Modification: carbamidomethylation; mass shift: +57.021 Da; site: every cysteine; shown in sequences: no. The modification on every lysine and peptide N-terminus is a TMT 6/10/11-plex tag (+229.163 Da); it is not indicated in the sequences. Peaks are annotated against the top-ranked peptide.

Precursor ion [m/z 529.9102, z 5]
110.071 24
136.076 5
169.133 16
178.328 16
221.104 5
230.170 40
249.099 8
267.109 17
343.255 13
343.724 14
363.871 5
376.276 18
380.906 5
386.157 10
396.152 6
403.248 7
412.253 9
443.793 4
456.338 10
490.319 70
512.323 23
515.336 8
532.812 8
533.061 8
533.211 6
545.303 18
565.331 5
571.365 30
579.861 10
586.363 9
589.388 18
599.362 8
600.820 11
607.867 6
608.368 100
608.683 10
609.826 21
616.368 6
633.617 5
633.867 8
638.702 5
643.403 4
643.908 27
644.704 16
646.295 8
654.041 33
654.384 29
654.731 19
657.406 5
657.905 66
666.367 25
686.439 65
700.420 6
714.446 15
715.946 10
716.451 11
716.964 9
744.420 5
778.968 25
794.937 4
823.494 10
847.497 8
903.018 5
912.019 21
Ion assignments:
  376.276 y(1) +K
  490.319 y(2) +N
  589.388 y(3) +V
  686.439 y(4) +P
  343.724 y(4) 2+
  823.494 y(5) +H
  412.253 y(5) 2+
  545.303 y(7) 2+ +HE
  363.871 y(7) 3+
  609.826 y(8) 2+ +E
  666.367 y(9) 2+ +I
  794.937 y(12) 2+ +TGV
  343.255 b(1) +I
  456.338 b(2) +I
  571.365 b(3) +D
  579.861 b(6) 2+ +EKT
  608.368 b(7) 2+ +G
  657.905 b(8) 2+ +V
  714.446 b(9) 2+ +I
  778.968 b(10) 2+ +E
  847.497 b(11) 2+ +H
  565.331 b(11) 3+
  912.019 b(12) 2+ +E
  654.041 b(13) 3+ +H
  600.820 y(8)-H2O 2+
  599.362 b(7)-H2O 2+
  903.018 b(12)-H2O 2+
  249.099 internal EH-H2O
  267.109 internal EH
  396.152 internal EHE
  533.211 internal EHEH
  110.071 imm. H
  230.170 cleaved tag
Best candidate: IIDEKTGVIEHEHPVNK
Match confidence: 99%
Modified residues: only the fixed ones
Precursor mass error: -0.4 ppm
Backbone bonds with an ion: 15 of 16
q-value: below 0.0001
Source protein: Disabled homolog 2 (DAB2, P98082)
Protein positions: 104-120
Species: Homo sapiens
Precursor neutral mass: 2644.515 Da

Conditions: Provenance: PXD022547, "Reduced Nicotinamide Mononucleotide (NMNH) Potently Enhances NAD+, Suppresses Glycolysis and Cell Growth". Sample origin: Homo sapiens. Experimental condition: material: cultured cells. Protease: trypsin. Instrument used: Orbitrap Fusion Lumos. Fragmentation used: HCD.